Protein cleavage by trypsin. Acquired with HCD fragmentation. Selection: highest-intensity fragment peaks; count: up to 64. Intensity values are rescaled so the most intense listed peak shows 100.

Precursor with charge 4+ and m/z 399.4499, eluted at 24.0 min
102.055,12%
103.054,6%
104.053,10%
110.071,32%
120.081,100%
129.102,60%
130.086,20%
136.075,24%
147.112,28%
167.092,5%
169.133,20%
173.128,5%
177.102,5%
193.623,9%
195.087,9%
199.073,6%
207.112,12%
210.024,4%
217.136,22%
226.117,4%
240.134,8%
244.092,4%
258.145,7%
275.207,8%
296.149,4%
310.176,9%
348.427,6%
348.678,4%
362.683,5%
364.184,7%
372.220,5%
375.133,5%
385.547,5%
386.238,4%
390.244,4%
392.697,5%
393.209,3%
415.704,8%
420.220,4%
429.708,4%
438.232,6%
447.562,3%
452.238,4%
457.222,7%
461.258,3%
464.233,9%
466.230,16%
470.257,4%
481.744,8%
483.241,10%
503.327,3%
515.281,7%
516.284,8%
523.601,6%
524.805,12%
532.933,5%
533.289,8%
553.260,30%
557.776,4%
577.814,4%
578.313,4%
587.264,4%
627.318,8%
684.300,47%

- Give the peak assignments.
  y1	147.112
y2	275.207
y4	533.289
y10++	627.318
y11+++	464.233
y11++++	348.427
y12+++	483.241
y12++++	362.683
b7++	415.704
b8++	466.230
y1-H2O	129.102
y1-NH3	130.086
y3-H2O	386.238
y3-H2O++	193.623
y4-H2O	515.281
y4-H2O++	258.145
b8-H2O++	457.222
b10-H2O++	587.264
a2	177.102
internal-GH-CO	167.092
internal-GH	195.087
imm(E)	102.055
imm(M)	104.053
imm(H)	110.071
imm(F)	120.081
y11++++ isotope	348.678

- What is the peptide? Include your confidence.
  1. FGHGRFQTMEEKK: 99%